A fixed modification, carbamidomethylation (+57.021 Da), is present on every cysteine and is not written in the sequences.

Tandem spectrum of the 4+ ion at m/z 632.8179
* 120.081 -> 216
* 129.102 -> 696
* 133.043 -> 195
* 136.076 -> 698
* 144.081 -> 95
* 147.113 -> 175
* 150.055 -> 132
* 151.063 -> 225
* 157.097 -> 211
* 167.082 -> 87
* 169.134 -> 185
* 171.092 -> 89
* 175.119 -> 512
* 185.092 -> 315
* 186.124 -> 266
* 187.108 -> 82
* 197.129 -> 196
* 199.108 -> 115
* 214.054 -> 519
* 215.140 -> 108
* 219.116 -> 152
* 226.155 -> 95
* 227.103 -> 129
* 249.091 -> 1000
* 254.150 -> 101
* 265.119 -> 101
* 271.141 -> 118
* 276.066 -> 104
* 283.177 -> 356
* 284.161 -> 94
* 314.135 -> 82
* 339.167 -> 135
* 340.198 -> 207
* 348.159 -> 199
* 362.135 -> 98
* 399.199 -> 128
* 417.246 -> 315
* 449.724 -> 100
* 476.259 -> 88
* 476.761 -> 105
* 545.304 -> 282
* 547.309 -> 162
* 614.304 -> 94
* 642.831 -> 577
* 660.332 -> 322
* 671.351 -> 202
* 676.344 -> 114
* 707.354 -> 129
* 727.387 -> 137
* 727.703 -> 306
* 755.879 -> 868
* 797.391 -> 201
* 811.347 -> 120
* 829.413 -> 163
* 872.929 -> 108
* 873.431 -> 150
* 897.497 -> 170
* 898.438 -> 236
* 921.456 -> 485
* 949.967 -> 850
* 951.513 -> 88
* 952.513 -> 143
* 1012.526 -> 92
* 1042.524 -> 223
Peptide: TM[+15.9949]VPGKGPSFPEPLREEQDLER, 0.99
Formula: C109H174N30O37S
Error: +1.9 ppm
Explained intensity: 57%
Taxon: Homo sapiens
Stretches of unproven order: T1-M2, P13-E17, Q18-D19, L20-E21
Annotated peaks: 120.081 is immonium F | 169.134 is internal-VP-CO | 175.119 is y1 | 185.092 is b2-CH4SO | 186.124 is internal-GK | 197.129 is internal-VP | 199.108 is internal-PE-CO | 227.103 is internal-PE | 249.091 is b2 | 254.150 is internal-VPG | 283.177 is internal-PGK | 284.161 is b3-CH4SO | 340.198 is internal-PGKG | 348.159 is b3 | 417.246 is y3 | 642.831 is y10++ | 660.332 is y5 | 676.344 is y17+++ | 707.354 is y11++ | 727.703 is y19+++ | 755.879 is y12++ | 829.413 is y13++ | 872.929 is y14++ | 873.431 is y14++ 13C | 921.456 is y15++ | 949.967 is y16++ | 1042.524 is y18++

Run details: The specimen is from Homo sapiens. Recorded for this sample: clinical group: histologically normal; time: fetal; material: liver; extract: basic reversed-phase peptide fractionation; method: basic reversed-phase fractionation, LTQ Orbitrap Elite; fraction: 04. The experiment used HCD for fragmentation.